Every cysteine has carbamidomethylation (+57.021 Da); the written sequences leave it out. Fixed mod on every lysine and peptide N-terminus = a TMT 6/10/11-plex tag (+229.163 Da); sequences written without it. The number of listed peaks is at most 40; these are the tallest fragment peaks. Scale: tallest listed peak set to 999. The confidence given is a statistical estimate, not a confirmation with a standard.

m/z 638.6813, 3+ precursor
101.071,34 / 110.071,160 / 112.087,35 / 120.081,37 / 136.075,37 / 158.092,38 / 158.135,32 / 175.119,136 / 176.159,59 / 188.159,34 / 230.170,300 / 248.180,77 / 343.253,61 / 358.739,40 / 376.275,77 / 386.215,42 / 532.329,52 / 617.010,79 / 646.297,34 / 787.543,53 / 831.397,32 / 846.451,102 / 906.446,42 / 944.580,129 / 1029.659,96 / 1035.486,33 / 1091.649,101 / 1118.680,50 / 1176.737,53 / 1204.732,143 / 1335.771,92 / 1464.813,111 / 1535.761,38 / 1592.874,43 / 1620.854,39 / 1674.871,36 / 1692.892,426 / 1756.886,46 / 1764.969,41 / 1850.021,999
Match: EKVEFIMEQM(ox)R (good, 90%) / EKVEFIM(ox)EQMR (speculative, 10%)
The doubt is over which residue is modified.
PTMs: oxidation on M10; Calculated mass: 1913.0156 Da; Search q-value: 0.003; Measured neutral mass: 1913.022 Da
Fragment ions, taking the likeliest candidate: 101.071 (imm(Q)), 112.087 (imm(R-NH3)), 120.081 (imm(F)), 158.092 (y1-NH3), 175.119 (y1), 230.170 (cleaved tag), 358.739 (b2++), 386.215 (y3-CH4SO), 646.297 (y5-CH4SO), 787.543 (a3), 906.446 (y7-CH4SO), 944.580 (b4), 1035.486 (y8-CH4SO), 1091.649 (b5), 1176.737 (a6), 1204.732 (b6), 1335.771 (b7), 1464.813 (b8), 1592.874 (b9)

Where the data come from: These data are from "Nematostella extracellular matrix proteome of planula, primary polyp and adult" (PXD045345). Sample origin: Nematostella vectensis. The sample: material: decellularized mesoglea (extracellular matrix). Proteins were proteolysed with trypsin. Instrument of acquisition: Q Exactive.